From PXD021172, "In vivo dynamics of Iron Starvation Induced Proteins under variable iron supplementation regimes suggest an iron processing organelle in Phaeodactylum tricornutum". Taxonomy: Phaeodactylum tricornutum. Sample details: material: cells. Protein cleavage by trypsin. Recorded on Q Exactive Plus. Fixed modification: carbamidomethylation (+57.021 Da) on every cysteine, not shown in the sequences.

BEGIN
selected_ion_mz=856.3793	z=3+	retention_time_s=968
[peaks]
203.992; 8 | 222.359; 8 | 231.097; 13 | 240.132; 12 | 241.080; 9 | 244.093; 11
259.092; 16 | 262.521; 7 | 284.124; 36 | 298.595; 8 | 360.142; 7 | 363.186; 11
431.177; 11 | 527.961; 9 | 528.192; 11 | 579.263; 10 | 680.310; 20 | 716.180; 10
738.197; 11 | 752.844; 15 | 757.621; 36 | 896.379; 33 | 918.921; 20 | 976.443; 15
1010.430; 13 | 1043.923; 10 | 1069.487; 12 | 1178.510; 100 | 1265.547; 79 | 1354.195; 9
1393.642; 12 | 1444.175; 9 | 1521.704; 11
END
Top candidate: ATEENADTVDQKSPANSETSETDK
Confidence: almost certain, 99%
Modified residues: none
Calculated mass: 2566.1154 Da
Cleavages seen: 12 of 23
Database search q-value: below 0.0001
Observed mass: 2566.116 Da
Residues whose order the peaks leave open: A1-E4, N5-A6, T8-D10, P14-A15, S17-E18, S20-E21, T22-K24
Peak labels: 231.097 is internal-TE, 241.080 is internal-EE-H2O, 244.093 is internal-EN, 259.092 is internal-EE, 284.124 is b3-H2O, 360.142 is internal-TEE, 363.186 is y3, 431.177 is b4, 528.192 is b5-NH3, 579.263 is y5, 680.310 is y6, 752.844 is y14-NH3++, 896.379 is y8, 918.921 is y17++, 976.443 is y18++, 1010.430 is y9, 1178.510 is y11, 1265.547 is y12, 1393.642 is y13, 1521.704 is y14